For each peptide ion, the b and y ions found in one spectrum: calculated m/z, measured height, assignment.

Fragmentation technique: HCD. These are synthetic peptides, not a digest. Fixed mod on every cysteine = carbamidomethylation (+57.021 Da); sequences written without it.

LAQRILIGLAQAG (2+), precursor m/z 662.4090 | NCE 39
(147.076,12) y2
(185.128,10) b2
(275.135,8) y3
(313.187,8) b3
(346.172,3) y4
(348.232,5) b6++
(433.285,9) b8++
(469.288,29) b4
(489.827,1) b9++
(582.372,18) b5
(624.893,1) b12++
(695.456,40) b6
(808.540,26) b7
(865.562,100) b8
(978.646,43) b9
(1049.683,35) b10
(1139.690,1) y11
(1177.742,5) b11

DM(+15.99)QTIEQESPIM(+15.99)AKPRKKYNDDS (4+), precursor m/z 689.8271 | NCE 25
(263.070,32) b2
(391.128,14) b3
(492.176,23) b4
(560.291,35) y14+++
(589.302,23) y15+++
(605.260,17) b5
(625.828,2) y10++
(632.316,8) y16+++
(675.002,9) y17+++
(718.016,23) y18+++
(734.303,15) b6
(734.864,8) y12++
(755.711,18) y19+++
(789.393,32) y20+++
(791.406,8) y13++
(832.080,29) y21+++
(839.933,100) y14++
(862.361,9) b7
(883.449,55) y15++
(947.970,30) y16++
(991.404,5) b8
(1011.999,11) y17++
(1076.521,6) y18++
(1122.554,2) y9

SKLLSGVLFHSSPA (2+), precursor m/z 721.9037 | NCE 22
(187.108,100) y2
(216.134,30) b2
(274.140,13) y3
(329.218,22) b3
(442.302,28) b4
(498.231,14) y5
(529.334,10) b5
(586.356,8) b6
(628.854,51) b12++
(645.299,20) y6
(677.380,33) b13++
(685.424,28) b7
(758.383,19) y7
(798.508,14) b8
(857.452,11) y8
(914.473,28) y9
(1001.505,49) y10
(1082.636,18) b10
(1114.589,28) y11
(1169.668,13) b11
(1227.673,29) y12
(1256.700,63) b12

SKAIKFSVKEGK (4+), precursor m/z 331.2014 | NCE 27
(147.113,27) y1
(204.134,68) y2
(216.134,63) b2
(231.140,12) y4++
(264.679,4) b5++
(265.485,13) y7+++
(280.674,11) y5++
(287.171,56) b3
(308.183,8) y8+++
(324.190,58) y6++
(333.177,74) y3
(338.213,13) b6++
(345.878,12) y9+++
(369.557,78) y10+++
(381.729,14) b7++
(397.724,100) y7++
(400.255,45) b4
(412.255,20) y11+++
(431.263,9) b8++
(461.272,81) y4
(461.771,74) y8++
(518.313,17) y9++
(528.350,9) b5
(553.832,20) y10++
(560.340,36) y5
(647.372,79) y6
(762.451,8) b7
(794.441,44) y7
(861.519,3) b8

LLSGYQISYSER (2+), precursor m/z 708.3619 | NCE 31
(175.119,9) y1
(227.175,34) b2
(304.162,3) y2
(314.207,7) b3
(371.229,2) b4
(391.194,10) y3
(441.719,2) y7++
(554.257,14) y4
(595.278,2) y10++
(641.289,66) y5
(651.820,2) y11++
(662.351,5) b6
(754.373,49) y6
(775.435,1) b7
(882.432,45) y7
(1045.495,15) y8
(1102.516,29) y9
(1189.548,100) y10
(1302.632,5) y11

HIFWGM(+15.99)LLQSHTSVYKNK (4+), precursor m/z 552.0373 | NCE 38
(147.113,37) y1
(251.150,50) b2
(261.156,49) y2
(321.163,3) b5++
(389.251,14) y3
(394.681,4) b6++
(398.219,20) b3
(488.764,4) y8++
(532.280,11) y9++
(552.314,36) y4
(596.309,5) y10++
(641.319,100) b5
(651.382,5) y5
(652.852,12) y11++
(738.414,13) y6
(788.355,30) b6
(839.462,16) y7
(901.439,12) b7
(976.521,4) y8
(1063.553,15) y9

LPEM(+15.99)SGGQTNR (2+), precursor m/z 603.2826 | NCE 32
(175.119,3) y1
(211.144,8) b2
(289.162,3) y2
(340.187,6) b3
(390.210,4) y3
(433.693,2) y8++
(487.222,3) b4
(498.214,2) y9++
(518.268,2) y4
(546.741,100) y10++
(575.290,5) y5
(632.311,15) y6
(719.343,26) y7
(866.378,16) y8
(995.421,14) y9
(1092.474,3) y10

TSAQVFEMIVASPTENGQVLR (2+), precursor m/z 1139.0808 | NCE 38
(175.119,42) y1
(189.087,18) b2
(260.124,9) b3
(288.203,10) y2
(387.271,5) y3
(388.183,41) b4
(487.251,19) b5
(572.352,15) y5
(634.320,5) b6
(686.394,34) y6
(763.362,12) b7
(815.437,5) y7
(894.403,5) b8
(916.485,4) y8
(1013.537,100) y9
(1100.569,97) y10
(1171.607,96) y11
(1270.675,95) y12
(1383.759,31) y13
(1514.800,22) y14
(1643.842,10) y15
(1790.911,3) y16